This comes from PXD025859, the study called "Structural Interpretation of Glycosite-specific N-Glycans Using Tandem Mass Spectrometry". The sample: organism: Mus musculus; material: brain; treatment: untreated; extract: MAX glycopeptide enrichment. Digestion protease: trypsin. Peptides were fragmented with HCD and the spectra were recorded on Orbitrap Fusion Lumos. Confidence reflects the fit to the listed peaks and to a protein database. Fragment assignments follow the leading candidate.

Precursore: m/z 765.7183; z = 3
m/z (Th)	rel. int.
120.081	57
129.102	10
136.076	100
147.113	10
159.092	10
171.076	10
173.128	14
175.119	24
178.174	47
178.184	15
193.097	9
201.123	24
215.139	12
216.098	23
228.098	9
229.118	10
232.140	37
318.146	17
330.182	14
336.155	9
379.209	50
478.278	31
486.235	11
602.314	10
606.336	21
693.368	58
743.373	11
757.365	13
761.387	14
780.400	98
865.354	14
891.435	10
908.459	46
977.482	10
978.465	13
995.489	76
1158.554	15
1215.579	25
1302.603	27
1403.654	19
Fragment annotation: 175.119 y1, 232.140 y2, 379.209 y3, 478.278 y4, 606.336 y5, 693.368 y6, 780.400 y7, 908.459 y8, 995.489 y9, 1158.554 y10, 1215.579 y11, 1302.603 y12, 1403.654 y13, 201.123 b2, 891.435 y8-NH3, 977.482 y9-H2O, 978.465 y9-NH3, 330.182 b3-H2O, 761.387 b8-H2O, 173.128 a2, 215.139 int. IT, 216.098 int. SQ, 318.146 int. SFT-H2O, 336.155 int. SFT, 120.081 Imm-F, 136.076 Imm-Y
Possible peptides:
1. LSFTSVGSITSGYSQSSQVFGR: 99%
Formula: C100H155N27O35
Intensity explained: 82%
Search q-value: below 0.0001
Observed mass: 2294.133 Da